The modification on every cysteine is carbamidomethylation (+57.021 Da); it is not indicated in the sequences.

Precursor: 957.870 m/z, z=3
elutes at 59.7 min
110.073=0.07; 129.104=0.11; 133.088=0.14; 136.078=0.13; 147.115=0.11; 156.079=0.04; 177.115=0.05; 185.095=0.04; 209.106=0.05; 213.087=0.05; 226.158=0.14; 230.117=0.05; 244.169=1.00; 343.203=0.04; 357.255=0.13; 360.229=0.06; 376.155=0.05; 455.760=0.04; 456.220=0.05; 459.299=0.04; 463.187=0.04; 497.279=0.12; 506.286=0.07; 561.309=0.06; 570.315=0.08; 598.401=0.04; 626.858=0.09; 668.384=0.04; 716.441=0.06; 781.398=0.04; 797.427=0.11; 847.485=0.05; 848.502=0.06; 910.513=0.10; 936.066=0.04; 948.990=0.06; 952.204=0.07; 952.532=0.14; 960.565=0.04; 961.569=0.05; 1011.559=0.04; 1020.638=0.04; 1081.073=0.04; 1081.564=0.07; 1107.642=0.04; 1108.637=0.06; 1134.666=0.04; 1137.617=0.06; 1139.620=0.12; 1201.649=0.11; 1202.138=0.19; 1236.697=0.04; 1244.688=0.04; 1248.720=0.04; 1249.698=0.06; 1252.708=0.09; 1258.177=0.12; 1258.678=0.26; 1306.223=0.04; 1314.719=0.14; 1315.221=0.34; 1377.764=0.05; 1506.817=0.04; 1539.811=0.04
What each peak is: 244.169: y2; 1315.221: b23++ isotope; 1258.678: b22++ isotope; 1314.719: b23++; 226.158: y2-H2O; 952.532: precursor-NH3+++ isotope; 357.255: y3; 497.279: b9-H2O++; 1258.177: b22++; 1139.620: b10; 147.115: y1; 129.104: y1-H2O; 797.427: b7; 1201.649: b21++; 910.513: b8; 626.858: b11++; 1252.708: b11; 570.315: b10++; 952.204: precursor-NH3+++; 506.286: b9++; 110.073: imm. H; 561.309: b10-H2O++; 1137.617: b20++; 230.117: int. TQ; 1377.764: y12; 1081.073: b19++; 1306.223: b23-NH3++; 1506.817: y13; 455.760: b8++; 1248.720: y11; 1011.559: b9; 598.401: y5; 185.095: int. PS; 1134.666: y10; 343.203: int. ITQ; 668.384: b6; 1020.638: y9
Interpretation: RPSDVLEITQILEENNATHIQIIPK [0.99]
Formula: C126H211N35O41
Calculated monoisotopic mass: 2870.5502 Da
Backbone bonds with an ion: 17 of 24
Protein: Pyruvate kinase (pyk, A0A2R8A0K1)
Species: Carnobacterium divergens
Order not shown by the fragments: R1-L6, A17-H19
Apparently also in the isolation window: DPYSDTQFLMGTVVNVK, 2+, precursor 957.48. Ions: 360.229: y3; 376.155: b3; 459.299: y4; 463.187: b4; 716.441: y7; 847.485: y8; 960.565: y9; 1107.642: y10

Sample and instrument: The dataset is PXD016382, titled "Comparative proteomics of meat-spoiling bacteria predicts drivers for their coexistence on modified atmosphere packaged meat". For digestion, trypsin was used. Fragmentation: HCD; instrument: Q Exactive HF-X.